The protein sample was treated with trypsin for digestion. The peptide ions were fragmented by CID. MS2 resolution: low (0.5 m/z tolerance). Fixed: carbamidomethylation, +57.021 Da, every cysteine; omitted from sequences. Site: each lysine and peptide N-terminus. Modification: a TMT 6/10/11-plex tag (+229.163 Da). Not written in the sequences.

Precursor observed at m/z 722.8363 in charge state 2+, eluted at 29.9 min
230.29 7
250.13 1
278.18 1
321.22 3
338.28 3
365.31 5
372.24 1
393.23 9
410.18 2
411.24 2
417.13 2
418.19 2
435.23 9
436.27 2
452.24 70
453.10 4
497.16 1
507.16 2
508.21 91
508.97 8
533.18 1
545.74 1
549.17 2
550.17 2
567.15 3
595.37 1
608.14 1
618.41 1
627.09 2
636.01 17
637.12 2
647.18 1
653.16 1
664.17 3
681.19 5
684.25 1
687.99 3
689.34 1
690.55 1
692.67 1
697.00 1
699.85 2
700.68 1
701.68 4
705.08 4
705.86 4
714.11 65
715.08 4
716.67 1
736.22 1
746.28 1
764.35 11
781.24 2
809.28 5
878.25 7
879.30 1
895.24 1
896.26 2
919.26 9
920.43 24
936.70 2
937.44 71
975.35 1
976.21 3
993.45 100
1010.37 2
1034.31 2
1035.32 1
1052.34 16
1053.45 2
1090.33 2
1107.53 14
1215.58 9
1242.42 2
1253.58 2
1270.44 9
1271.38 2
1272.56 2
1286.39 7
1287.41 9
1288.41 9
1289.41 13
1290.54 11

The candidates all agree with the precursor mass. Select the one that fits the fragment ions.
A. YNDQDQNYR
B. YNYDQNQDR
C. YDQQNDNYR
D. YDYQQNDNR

Choice C (YDQQNDNYR).

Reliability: high, 99%
Interpreted peaks: 321.22 y2-NH3, 338.28 y2, 365.31 a1, 393.23 b1, 435.23 y3-NH3, 436.27 y3-NH3 isotope, 452.24 y3, 453.10 y3 isotope, 508.21 b2, 567.15 y4, 636.01 b3, 637.12 b3 isotope, 664.17 y5-NH3, 681.19 y5, 714.11 prec-H2O 2+, 764.35 b4, 809.28 y6, 878.25 b5, 879.30 b5 isotope, 919.26 y7-H2O, 920.43 y7-NH3, 937.44 y7, 993.45 b6, 1052.34 y8, 1053.45 y8 isotope, 1107.53 b7, 1270.44 b8, 1271.38 b8 isotope